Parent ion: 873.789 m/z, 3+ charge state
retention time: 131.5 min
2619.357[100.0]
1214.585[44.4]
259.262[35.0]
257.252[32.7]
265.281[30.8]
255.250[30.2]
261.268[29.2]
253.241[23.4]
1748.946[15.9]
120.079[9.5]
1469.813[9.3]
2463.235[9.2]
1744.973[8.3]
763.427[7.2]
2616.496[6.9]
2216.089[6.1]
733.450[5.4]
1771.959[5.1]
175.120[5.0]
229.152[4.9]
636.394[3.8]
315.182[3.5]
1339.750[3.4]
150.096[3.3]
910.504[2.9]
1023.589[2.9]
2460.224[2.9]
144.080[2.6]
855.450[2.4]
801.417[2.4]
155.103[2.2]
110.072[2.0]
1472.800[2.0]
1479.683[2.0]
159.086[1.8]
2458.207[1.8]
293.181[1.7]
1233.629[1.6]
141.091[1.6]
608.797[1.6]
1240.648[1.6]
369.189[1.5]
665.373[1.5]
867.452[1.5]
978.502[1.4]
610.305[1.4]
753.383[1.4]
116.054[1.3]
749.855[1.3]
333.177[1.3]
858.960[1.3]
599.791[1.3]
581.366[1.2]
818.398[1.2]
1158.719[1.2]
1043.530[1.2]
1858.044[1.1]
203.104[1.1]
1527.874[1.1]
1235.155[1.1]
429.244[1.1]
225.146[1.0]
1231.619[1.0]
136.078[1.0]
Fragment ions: Imm-F (120.079) | y1 (175.120) | b4 (763.427) | b5 (910.504) | y16(2+) (978.502) | b6 (1023.589) | y9 (1214.585) | y12-H2O (1479.683) | y18 (2216.089) | parent (2619.357)
Likeliest peptide: (tmtpro)-VMEVFLVPADPQC(cam)RPIQC(cam)R
Match probability: 0.90
Modified residues: a TMTpro tag on the N-terminus, carbamidomethylation on C13 and carbamidomethylation on C18 | Calculated monoisotopic mass: 2618.3456 Da | Matched intensity: 37% | Observed mass: 2618.345 Da

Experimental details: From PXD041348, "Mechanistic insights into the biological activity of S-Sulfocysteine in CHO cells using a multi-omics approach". The biological source of the sample is Cricetulus griseus. The sample: run type: fraction series; strain: CHO-K1 GS; material: cells; extract: tryptic peptides, high pH reversed-phase fraction; fraction: fraction 4. The proteins were cleaved with trypsin. Spectra from timsTOF Pro.